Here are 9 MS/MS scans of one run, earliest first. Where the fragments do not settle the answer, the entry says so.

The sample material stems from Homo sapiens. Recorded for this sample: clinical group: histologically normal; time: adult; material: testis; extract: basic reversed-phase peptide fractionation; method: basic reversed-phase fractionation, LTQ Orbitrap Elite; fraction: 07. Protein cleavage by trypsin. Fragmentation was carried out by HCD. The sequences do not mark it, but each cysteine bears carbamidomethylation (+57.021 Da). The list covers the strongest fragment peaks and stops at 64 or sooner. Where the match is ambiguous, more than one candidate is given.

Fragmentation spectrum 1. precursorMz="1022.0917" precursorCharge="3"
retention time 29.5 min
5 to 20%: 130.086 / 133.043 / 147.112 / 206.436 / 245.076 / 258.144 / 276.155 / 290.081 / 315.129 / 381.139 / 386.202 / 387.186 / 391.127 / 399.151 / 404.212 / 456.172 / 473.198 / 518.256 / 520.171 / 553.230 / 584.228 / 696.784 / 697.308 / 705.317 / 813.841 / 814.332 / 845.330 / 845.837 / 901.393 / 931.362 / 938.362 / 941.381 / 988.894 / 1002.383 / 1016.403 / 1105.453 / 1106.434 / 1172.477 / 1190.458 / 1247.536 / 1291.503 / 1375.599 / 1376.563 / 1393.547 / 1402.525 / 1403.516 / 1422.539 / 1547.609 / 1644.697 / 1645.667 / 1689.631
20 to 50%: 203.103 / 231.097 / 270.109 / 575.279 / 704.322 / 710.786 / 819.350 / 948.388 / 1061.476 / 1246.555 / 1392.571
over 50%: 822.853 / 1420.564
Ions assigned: 147.112 y1 +K | 276.155 y2 +E | 404.212 y3 +Q | 518.256 y4 +N | 575.279 y5 +G | 704.322 y6 +E | 819.350 y7 +D | 948.388 y8 +E | 1061.476 y9 +L | 1246.555 y11 +GQ | 1375.599 y12 +E | 1644.697 y15 +PGD | 822.853 y15 2+ | 231.097 b2 +TE | 391.127 b3 +C | 520.171 b4 +E | 1105.453 b9 | 553.230 b9 2+ | 1291.503 b11 +EG | 1420.564 b12 +E | 710.786 b12 2+ | 845.330 b15 2+ +PGD | 938.362 b17 2+ +EG | 1002.383 b18 2+ +Q | 130.086 y1-NH3 | 258.144 y2-H2O | 386.202 y3-H2O | 387.186 y3-NH3 | 931.362 y8-NH3 | 813.841 y15-H2O 2+ | 814.332 y15-NH3 2+ | 203.103 a2 | 1392.571 a12 | 1016.403 precursor-NH3 3+ | 245.076 internal-ED | 270.109 internal-PGD | 290.081 internal-EC | 315.129 internal-EGQ | 399.151 internal-EPGD | 456.172 internal-PGDEG | 584.228 internal-PGDEGQ | 133.043 imm. C(cam) | 845.837 b15 2+ iso1
Candidates, best first: {"TECEGKREDEGEPGDEGQLEDEGNQEK": 0.99}
Elemental formula: C119H186N36O57S
Precursor error: +1.6 ppm
Matched intensity: 79%
Neutral mass: 3063.253 Da

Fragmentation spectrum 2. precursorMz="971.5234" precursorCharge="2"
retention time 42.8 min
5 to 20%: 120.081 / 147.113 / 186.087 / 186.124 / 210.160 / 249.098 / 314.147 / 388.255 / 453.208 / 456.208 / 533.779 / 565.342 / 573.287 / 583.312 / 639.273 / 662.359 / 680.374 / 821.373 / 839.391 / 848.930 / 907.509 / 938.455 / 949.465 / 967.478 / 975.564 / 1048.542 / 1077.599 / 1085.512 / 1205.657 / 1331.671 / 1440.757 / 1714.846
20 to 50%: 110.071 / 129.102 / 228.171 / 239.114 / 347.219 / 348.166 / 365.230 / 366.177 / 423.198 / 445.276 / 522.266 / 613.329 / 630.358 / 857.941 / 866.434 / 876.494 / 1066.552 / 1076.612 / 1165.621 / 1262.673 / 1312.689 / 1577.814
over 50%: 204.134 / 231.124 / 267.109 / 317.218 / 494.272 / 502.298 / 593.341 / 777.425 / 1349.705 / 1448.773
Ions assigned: 147.113 y1 +K | 204.134 y2 +G | 317.218 y3 +L | 388.255 y4 +A | 445.276 y5 +G | 502.298 y6 +G | 630.358 y7 +Q | 777.425 y8 +F | 876.494 y9 +V | 975.564 y10 +V | 1076.612 y11 +T | 1205.657 y12 +E | 1262.673 y13 +G | 1349.705 y14 +S | 1448.773 y15 +V | 1577.814 y16 +E | 857.941 y17 2+ +H | 228.171 b2 +VK | 365.230 b3 +H | 494.272 b4 +E | 593.341 b5 +V | 680.374 b6 +S | 866.434 b8 +GE | 967.478 b9 +T | 1066.552 b10 +V | 533.779 b10 2+ | 1165.621 b11 +V | 583.312 b11 2+ | 1312.689 b12 +F | 1440.757 b13 +Q | 129.102 y1-H2O | 186.124 y2-H2O | 613.329 y7-NH3 | 848.930 y17-H2O 2+ | 210.160 b2-H2O | 347.219 b3-H2O | 662.359 b6-H2O | 949.465 b9-H2O | 1048.542 b10-H2O | 565.342 a5 | 186.087 internal-QG | 239.114 internal-HE-CO | 249.098 internal-HE-H2O | 267.109 internal-HE | 314.147 internal-QGGA | 348.166 internal-HEV-H2O | 366.177 internal-HEV | 453.208 internal-HEVS | 110.071 imm. H | 120.081 imm. F
Candidates, best first: {"VKHEVSGETVVFQGGALGK": 0.99}
Elemental formula: C86H140N24O27
Precursor error: +0.1 ppm
Matched intensity: 86%
Neutral mass: 1941.032 Da

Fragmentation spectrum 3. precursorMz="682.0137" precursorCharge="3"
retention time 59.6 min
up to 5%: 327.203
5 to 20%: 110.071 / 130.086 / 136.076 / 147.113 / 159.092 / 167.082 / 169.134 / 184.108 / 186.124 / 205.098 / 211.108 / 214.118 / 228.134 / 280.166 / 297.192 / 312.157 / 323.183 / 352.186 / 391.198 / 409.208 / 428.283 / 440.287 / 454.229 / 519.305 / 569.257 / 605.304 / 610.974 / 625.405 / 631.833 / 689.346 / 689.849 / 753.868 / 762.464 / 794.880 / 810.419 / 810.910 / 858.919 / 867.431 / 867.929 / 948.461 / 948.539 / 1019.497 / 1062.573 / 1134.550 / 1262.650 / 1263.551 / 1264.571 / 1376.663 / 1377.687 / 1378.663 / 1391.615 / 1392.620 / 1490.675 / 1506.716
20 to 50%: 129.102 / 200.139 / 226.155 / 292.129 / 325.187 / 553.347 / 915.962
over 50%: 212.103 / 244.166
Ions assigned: 147.113 y1 +K | 244.166 y2 +P | 440.287 y4 +PV | 625.405 y6 +GK | 762.464 y7 +H | 948.539 y8 +W | 1062.573 y9 +N | 1262.650 y11 +AE | 631.833 y11 2+ | 1377.687 y12 +D | 689.346 y12 2+ | 1506.716 y13 +E | 753.868 y13 2+ | 810.419 y14 2+ +I | 867.431 y15 2+ +N | 915.962 y16 2+ +P | 610.974 y16 3+ | 214.118 b2 +(carb)-GI | 129.102 y1-H2O | 130.086 y1-NH3 | 226.155 y2-H2O | 858.919 y15-NH3 2+ | 1264.571 b11-H2O | 186.124 a2 | 323.183 internal-HGK | 325.187 internal-IPN | 454.229 internal-PNIE | 569.257 internal-PNIED | 110.071 imm. H | 159.092 imm. W | 689.849 y12 2+ iso1 | 867.929 y15 2+ iso1
Candidates, best first: {"(carb)-GIPNIEDAENWHGKPVPK": 0.99}
Elemental formula: C91H138N26O28
Precursor error: +0.9 ppm
Matched intensity: 53%
Neutral mass: 2043.019 Da

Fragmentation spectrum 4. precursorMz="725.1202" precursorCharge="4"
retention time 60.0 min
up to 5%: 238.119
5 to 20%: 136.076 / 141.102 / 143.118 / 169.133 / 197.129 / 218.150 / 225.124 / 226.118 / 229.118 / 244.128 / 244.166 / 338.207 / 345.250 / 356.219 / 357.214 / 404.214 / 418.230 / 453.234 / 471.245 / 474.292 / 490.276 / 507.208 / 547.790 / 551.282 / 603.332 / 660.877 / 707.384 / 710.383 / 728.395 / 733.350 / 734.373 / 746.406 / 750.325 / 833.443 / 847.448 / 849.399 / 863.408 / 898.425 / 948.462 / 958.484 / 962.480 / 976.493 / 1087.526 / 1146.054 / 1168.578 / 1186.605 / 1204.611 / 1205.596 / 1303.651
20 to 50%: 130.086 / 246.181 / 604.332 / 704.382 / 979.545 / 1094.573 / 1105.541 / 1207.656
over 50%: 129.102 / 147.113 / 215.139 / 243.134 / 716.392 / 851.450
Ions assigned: 147.113 y1 +K | 129.102 y1-H2O | 130.086 y1-NH3 | 1146.054 b19-H2O 2+ | 136.076 imm. Y
Candidates, best first: {"ESYENRAEDIIKEIIDENFAELKK via the M+1 peak": 0.60}
Neutral mass: 2896.452 Da (M+1 peak)

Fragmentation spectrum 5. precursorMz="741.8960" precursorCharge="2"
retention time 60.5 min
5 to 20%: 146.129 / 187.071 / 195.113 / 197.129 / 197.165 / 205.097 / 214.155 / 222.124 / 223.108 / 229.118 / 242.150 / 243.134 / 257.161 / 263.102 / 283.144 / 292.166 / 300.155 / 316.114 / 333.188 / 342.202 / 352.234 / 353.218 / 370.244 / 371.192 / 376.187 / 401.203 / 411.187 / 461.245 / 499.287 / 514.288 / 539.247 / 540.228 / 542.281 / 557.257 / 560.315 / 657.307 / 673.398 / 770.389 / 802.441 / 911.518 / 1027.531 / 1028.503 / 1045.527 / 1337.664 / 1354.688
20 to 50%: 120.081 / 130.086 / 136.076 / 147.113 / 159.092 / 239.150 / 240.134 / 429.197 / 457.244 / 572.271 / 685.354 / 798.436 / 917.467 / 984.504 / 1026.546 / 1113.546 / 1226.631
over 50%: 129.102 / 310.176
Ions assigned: 147.113 y1 +K | 310.176 y2 +Y | 457.244 y3 +F | 572.271 y4 +D | 984.504 y8 | 1113.546 y9 +E | 1226.631 y10 +L | 1354.688 y11 +Q | 257.161 b2 +KQ | 370.244 b3 +L | 499.287 b4 +E | 685.354 b6 +GE | 798.436 b7 +I | 911.518 b8 +I | 1026.546 b9 +D | 129.102 y1-H2O | 130.086 y1-NH3 | 292.166 y2-H2O | 1337.664 y11-NH3 | 239.150 b2-H2O | 240.134 b2-NH3 | 352.234 b3-H2O | 353.218 b3-NH3 | 187.071 internal-EG | 214.155 internal-QL-CO | 229.118 internal-ID | 242.150 internal-QL | 243.134 internal-LE | 263.102 internal-DF | 300.155 internal-LEG | 316.114 internal-EGE | 342.202 internal-IID | 371.192 internal-QLE | 376.187 internal-IDF | 429.197 internal-LEGE | 539.247 internal-IDFY | 120.081 imm. F | 136.076 imm. Y
Candidates, best first: {"KQLEGEIIDFYK": 0.99}
Elemental formula: C69H107N15O21
Precursor error: +0.6 ppm
Matched intensity: 77%
Neutral mass: 1481.777 Da

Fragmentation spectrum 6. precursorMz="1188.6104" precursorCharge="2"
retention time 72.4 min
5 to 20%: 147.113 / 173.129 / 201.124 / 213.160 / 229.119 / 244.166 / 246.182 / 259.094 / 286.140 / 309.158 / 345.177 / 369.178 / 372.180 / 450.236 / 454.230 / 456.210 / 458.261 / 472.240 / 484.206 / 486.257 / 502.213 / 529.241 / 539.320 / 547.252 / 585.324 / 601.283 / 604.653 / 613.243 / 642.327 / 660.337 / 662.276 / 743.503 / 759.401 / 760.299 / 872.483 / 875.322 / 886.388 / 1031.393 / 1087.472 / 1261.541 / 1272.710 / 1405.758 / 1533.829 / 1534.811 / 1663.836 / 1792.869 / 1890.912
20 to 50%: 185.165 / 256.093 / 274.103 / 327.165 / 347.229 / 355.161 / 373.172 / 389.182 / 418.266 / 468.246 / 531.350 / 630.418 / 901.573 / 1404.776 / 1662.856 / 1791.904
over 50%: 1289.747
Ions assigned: 147.113 y1 +K | 246.182 y2 +V | 347.229 y3 +T | 418.266 y4 +A | 531.350 y5 +L | 630.418 y6 +V | 743.503 y7 +I | 901.573 y9 +GT | 1289.747 y12 +PYQ | 1404.776 y13 +D | 1533.829 y14 +E | 1662.856 y15 +E | 1791.904 y16 +E | 213.160 b2 +VL | 486.257 b5 +N(deam)GT | 585.324 b6 +V | 1087.472 b10 | 1272.710 y12-NH3 | 468.246 b5-H2O | 185.165 a2 | 458.261 a5 | 173.129 internal-TV-CO | 201.124 internal-TV | 229.119 internal-LN(deam) | 256.093 internal-N(deam)GT-H2O | 259.094 internal-EE | 274.103 internal-N(deam)GT | 286.140 internal-LN(deam)G | 373.172 internal-N(deam)GTV | 389.182 internal-PYQ | 547.252 internal-PYQGT | 660.337 internal-PYQGTI
Candidates, best first: {"VLN(deam)GTVEEEDPYQGTIVLATVK": 0.99}
Elemental formula: C105H170N24O38
Precursor error: -1.9 ppm
Matched intensity: 65%
Neutral mass: 2375.206 Da

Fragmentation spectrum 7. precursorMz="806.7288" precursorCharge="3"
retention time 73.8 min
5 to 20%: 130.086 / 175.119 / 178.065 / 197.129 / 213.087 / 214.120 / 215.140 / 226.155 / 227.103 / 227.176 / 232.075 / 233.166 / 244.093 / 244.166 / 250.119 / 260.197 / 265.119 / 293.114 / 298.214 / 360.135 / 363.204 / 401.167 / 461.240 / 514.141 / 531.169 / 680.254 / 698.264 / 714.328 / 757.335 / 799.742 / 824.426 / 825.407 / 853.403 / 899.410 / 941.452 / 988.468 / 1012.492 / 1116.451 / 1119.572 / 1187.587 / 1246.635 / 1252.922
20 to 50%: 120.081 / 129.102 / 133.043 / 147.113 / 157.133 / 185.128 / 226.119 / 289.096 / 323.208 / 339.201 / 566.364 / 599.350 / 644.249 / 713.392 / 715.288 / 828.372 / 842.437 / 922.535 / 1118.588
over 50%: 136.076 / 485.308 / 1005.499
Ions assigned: 147.113 y1 +K | 260.197 y2 +L | 485.308 y4 +PQ | 599.350 y5 +N | 713.392 y6 +N | 842.437 y7 +E | 1005.499 y8 +Y | 1118.588 y9 +I | 1246.635 y10 +Q | 185.128 b2 +AL | 298.214 b3 +I | 714.328 b7 | 828.372 b8 +N | 941.452 b9 +L | 1012.492 b10 +A | 129.102 y1-H2O | 130.086 y1-NH3 | 824.426 y7-H2O | 825.407 y7-NH3 | 988.468 y8-NH3 | 157.133 a2 | 226.119 internal-PQ | 227.176 internal-LI | 232.075 internal-AC | 244.093 internal-EN | 265.119 internal-YE-CO | 289.096 internal-CQ | 293.114 internal-YE | 339.201 internal-PQL | 360.135 internal-ACQ | 401.167 internal-IN(deam)GD | 133.043 imm. C(cam) | 136.076 imm. Y
Candidates, best first: {"ALIN(deam)GDENLACQIYENNPQLK": 0.95}
Elemental formula: C103H164N28O37S
Precursor error: +4.7 ppm
Matched intensity: 64%
Neutral mass: 2417.165 Da

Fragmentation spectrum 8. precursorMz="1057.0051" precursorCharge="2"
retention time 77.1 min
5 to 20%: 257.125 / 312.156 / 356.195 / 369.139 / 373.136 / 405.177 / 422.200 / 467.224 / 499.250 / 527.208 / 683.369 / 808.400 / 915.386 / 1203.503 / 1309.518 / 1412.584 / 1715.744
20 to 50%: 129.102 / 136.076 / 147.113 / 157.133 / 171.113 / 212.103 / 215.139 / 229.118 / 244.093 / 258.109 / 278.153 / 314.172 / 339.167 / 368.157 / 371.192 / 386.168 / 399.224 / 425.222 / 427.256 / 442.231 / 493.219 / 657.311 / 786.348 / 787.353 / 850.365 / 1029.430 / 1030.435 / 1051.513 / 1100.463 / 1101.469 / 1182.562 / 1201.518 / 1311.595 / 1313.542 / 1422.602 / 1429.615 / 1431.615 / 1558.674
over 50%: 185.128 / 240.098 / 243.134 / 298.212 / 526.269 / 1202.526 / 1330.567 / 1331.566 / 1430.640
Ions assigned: 147.113 y1 +K | 278.153 y2 +M | 425.222 y3 +F | 526.269 y4 +T | 657.311 y5 +M | 786.348 y6 +E | 915.386 y7 +E | 1029.430 y8 +N | 1100.463 y9 +A | 1201.518 y10 +T | 1330.567 y11 +E | 1429.615 y12 +V | 185.128 b2 +LA | 298.212 b3 +L | 427.256 b4 +E | 683.369 b6 +QQ | 129.102 y1-H2O | 1313.542 y11-NH3 | 1412.584 y12-NH3 | 157.133 a2 | 314.172 internal-ALE | 356.195 internal-QQV | 368.157 internal-EQQ-H2O | 371.192 internal-LEQ | 373.136 internal-NEE | 386.168 internal-EQQ | 442.231 internal-ALEQ | 499.250 internal-LEQQ | 787.353 y6 iso1 | 1030.435 y8 iso1 | 1101.469 y9 iso1 | 1202.526 y10 iso1 | 1331.566 y11 iso1
Candidates, best first: {"LALEQQVETANEEMTFMK via the M+1 peak": 0.90}
Elemental formula: C90H146N22O32S2
Matched intensity: 58%
Neutral mass: 2111.996 Da (M+1 peak)

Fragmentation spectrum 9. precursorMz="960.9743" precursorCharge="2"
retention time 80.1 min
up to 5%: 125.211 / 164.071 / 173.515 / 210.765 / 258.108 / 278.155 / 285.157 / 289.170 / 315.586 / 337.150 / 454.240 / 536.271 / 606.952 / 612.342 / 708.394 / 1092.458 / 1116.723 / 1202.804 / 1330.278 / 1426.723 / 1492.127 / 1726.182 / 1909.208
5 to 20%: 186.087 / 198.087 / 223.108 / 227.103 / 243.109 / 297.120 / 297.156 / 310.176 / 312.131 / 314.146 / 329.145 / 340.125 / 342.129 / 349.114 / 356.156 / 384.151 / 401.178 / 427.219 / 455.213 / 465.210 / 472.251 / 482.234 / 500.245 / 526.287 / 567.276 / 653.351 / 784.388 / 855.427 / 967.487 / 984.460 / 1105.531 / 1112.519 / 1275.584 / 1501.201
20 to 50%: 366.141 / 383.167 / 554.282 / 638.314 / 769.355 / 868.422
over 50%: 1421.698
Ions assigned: 310.176 y2 +YK | 567.276 y4 +EQ | 638.314 y5 +A | 769.355 y6 +M | 868.422 y7 +V | 967.487 y8 +V | 1421.698 y12 | 186.087 b2 +AN | 314.146 b3 +Q | 401.178 b4 +S | 500.245 b5 +V | 297.120 b3-NH3 | 383.167 b4-H2O | 384.151 b4-NH3 | 482.234 b5-H2O | 472.251 a5 | 227.103 internal-PE | 243.109 internal-NQ | 258.108 internal-EQ | 329.145 internal-AEQ | 342.129 internal-PED | 455.213 internal-PEDL | 554.282 internal-PEDLV | 653.351 internal-PEDLVV
Candidates, best first: {"ANQSVPEDLVVMAEQYK": 0.99}
Elemental formula: C83H133N21O29S
Precursor error: +2.2 ppm
Matched intensity: 64%
Neutral mass: 1919.934 Da